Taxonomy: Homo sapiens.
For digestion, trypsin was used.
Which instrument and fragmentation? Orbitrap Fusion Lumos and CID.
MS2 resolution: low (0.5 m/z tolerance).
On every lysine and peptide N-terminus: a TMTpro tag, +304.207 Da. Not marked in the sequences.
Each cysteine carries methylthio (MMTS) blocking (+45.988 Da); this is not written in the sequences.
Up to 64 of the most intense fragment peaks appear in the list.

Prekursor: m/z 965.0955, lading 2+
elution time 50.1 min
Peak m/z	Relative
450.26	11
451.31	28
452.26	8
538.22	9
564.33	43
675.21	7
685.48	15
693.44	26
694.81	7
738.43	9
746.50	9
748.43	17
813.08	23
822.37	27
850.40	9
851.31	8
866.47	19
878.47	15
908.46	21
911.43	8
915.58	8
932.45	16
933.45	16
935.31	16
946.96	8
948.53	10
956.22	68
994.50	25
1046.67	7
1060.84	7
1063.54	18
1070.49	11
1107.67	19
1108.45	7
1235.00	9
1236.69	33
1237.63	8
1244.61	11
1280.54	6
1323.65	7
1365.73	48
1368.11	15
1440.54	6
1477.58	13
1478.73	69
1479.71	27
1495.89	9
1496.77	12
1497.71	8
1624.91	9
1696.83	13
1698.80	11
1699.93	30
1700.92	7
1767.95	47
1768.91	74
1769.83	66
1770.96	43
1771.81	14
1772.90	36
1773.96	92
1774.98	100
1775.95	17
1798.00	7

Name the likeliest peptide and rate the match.
EKQIEELK
Confidence in the match: very high, 99%
Other contenders: none found

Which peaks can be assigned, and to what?
y1 +K (451.31); y2 +L (564.33); y3 +E (693.44); y4 +E (822.37); y6 +QI (1063.54); y7 +K (1495.89); y7++ (748.43); b2 +EK (866.47); b3 +Q (994.50); b4 +I (1107.67); b5 +E (1236.69); b6 +E (1365.73); b7 +L (1478.73); y6-NH3 (1046.67); precursor-H2O++ (956.22); y1 13C (452.26); b5 13C (1237.63); b7 13C (1479.71)

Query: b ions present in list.
b2, b3, b4, b5, b6 and b7.

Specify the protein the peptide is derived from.
Myocardin-related transcription factor B (MRTFB, Q9ULH7), residues 567 to 574.

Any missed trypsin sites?
The chain stayed uncut after K2, which makes 1.

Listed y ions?
y1, y2, y3, y4, y6 and y7.